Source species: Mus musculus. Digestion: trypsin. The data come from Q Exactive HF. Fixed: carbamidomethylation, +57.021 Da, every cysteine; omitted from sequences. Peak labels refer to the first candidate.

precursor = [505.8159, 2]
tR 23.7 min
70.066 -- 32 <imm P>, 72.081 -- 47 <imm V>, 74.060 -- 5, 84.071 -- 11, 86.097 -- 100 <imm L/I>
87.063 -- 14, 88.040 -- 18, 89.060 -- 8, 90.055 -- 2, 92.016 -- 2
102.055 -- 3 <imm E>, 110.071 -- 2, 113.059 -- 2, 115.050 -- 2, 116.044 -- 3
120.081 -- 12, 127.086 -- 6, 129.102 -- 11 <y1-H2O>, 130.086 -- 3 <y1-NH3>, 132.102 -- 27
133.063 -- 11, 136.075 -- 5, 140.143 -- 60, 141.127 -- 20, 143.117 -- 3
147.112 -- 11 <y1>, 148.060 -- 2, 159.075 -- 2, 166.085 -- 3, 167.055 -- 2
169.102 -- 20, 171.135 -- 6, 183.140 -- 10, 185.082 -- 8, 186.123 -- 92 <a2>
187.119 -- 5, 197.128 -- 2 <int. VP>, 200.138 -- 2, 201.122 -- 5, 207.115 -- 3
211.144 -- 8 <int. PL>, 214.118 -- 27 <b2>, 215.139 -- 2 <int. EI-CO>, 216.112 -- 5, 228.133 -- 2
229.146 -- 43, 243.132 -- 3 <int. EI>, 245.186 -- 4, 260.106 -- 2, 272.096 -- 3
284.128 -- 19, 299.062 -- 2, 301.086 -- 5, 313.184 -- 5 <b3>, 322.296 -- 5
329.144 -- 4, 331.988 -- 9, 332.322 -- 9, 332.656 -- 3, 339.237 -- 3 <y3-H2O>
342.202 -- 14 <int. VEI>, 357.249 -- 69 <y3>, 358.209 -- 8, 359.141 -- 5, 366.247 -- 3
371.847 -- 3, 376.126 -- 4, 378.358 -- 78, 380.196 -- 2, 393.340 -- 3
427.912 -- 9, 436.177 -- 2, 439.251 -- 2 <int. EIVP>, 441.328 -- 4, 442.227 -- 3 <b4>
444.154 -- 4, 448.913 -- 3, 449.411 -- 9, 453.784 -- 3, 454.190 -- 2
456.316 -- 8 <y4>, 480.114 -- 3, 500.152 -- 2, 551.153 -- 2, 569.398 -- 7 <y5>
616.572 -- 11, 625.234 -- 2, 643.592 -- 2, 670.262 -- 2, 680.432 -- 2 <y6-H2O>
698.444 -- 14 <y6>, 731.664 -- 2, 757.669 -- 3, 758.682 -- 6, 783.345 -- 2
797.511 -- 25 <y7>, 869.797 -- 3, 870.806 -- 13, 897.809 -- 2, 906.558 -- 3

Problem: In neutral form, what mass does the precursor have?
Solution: 1009.617 Da, where the mass equals 2 times (m/z − 1.00728).

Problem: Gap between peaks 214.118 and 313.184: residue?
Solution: Peak-to-peak difference 99.066; matches valine (V), residue mass 99.068.

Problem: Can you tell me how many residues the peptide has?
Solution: Length: 9 residues.

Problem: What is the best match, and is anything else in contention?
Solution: NVVEIVPLK - 0.99

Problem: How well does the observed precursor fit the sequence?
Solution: The computed m/z is 505.8159; the error is therefore +0.1 ppm.

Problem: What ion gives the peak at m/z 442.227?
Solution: mz=442.227; ion=b4; description=the first 4 residues (NVVE), charge 1+